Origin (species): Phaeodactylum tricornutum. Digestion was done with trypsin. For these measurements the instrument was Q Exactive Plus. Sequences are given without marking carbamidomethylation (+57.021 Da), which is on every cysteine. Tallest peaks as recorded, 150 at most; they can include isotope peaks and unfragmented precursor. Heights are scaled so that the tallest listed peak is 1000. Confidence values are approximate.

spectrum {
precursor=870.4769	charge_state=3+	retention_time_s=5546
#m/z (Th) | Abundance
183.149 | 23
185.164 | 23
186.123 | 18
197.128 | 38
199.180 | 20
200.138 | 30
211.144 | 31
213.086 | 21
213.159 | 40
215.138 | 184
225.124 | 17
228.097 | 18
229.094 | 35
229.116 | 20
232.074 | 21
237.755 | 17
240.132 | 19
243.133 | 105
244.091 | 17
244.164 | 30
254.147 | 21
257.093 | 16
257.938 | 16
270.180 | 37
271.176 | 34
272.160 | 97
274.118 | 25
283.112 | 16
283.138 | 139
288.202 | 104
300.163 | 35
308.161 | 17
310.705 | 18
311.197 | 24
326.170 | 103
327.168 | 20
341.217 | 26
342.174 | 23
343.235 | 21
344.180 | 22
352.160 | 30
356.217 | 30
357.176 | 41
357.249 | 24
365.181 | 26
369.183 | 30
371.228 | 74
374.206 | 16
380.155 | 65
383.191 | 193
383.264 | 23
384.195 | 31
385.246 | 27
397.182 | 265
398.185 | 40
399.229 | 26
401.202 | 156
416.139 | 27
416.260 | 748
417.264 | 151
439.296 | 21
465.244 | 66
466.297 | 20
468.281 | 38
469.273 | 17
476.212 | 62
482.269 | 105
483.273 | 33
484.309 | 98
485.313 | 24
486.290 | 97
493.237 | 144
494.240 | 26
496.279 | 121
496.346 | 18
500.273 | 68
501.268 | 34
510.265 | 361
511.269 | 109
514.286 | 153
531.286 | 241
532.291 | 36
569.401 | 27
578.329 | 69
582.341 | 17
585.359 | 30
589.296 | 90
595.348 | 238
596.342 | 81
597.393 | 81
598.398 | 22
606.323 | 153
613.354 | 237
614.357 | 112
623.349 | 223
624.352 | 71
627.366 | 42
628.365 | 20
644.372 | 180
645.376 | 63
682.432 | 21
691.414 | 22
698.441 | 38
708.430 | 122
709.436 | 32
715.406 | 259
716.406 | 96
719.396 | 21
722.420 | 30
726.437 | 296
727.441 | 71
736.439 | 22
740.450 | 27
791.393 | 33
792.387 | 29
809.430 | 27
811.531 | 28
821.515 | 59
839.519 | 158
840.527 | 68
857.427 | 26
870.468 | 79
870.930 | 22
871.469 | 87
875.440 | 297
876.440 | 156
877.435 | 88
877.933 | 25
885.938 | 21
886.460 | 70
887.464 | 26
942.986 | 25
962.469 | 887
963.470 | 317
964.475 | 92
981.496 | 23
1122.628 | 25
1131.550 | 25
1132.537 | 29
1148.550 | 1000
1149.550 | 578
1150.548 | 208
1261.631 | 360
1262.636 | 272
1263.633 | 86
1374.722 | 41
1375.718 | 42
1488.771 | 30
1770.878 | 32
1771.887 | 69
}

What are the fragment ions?
288.202 is y2, 416.260 is y4, 531.286 is y5, 644.372 is y6, 715.406 is y7, 875.440 is y8, 962.469 is y9, 1148.550 is y10, 1261.631 is y11, 1374.722 is y12, 1770.878 is y16, 243.133 is b2, 344.180 is b3, 401.202 is b4, 514.286 is b5, 613.354 is b6, 726.437 is b7, 839.519 is b8, 271.176 is y2-NH3, 857.427 is y8-H2O, 225.124 is b2-H2O, 326.170 is b3-H2O, 383.191 is b4-H2O, 496.279 is b5-H2O, 595.348 is b6-H2O, 708.430 is b7-H2O, 821.515 is b8-H2O, 215.138 is a2, 486.290 is a5, 585.359 is a6, 698.441 is a7, 811.531 is a8, 870.468 is p³⁺, 183.149 is internal-LP-CO, 185.164 is internal-LV-CO, 211.144 is internal-LP, 213.159 is internal-LV, 229.094 is internal-NN, 229.116 is internal-ID, 232.074 is internal-CA, 244.091 is internal-DGA, 254.147 is internal-ITG-H2O, 270.180 is internal-GLV, 272.160 is internal-ITG, 274.118 is internal-WS, 283.138 is internal-PAN, 341.217 is internal-NLL, 342.174 is internal-NNL, 357.176 is internal-AIDG, 371.228 is internal-TGLV, 383.264 is internal-GLVL, 385.246 is internal-ITGL, 397.182 is internal-PANN, 510.265 is internal-PANNL, 623.349 is internal-PANNLL, 384.195 is b4-H2O isotope, 398.185 is internal-PANN isotope, 417.264 is y4 isotope, 511.269 is internal-PANNL isotope, 532.291 is y5 isotope, 614.357 is b6 isotope, 624.352 is internal-PANNLL isotope, 645.376 is y6 isotope, 709.436 is b7-H2O isotope, 716.406 is y7 isotope, 727.441 is b7 isotope, 840.527 is b8 isotope, 876.440 is y8 isotope, 877.435 is y8 2nd isotope, 963.470 is y9 isotope, 964.475 is y9 2nd isotope, 1149.550 is y10 isotope, 1150.548 is y10 2nd isotope, 1262.636 is y11 isotope, 1263.633 is y11 2nd isotope, 1375.718 is y12 isotope

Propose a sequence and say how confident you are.
1) EITGLVLLPANNLLWSCAIDGAIR: secure, 99%

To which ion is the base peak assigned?
m/z 1148.550 is identified as y10, representing the last 10 residues (WSCAIDGAIR), charge 1+.

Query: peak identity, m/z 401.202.
Identity of m/z 401.202: b4 - the first 4 residues (EITG), charge 1+.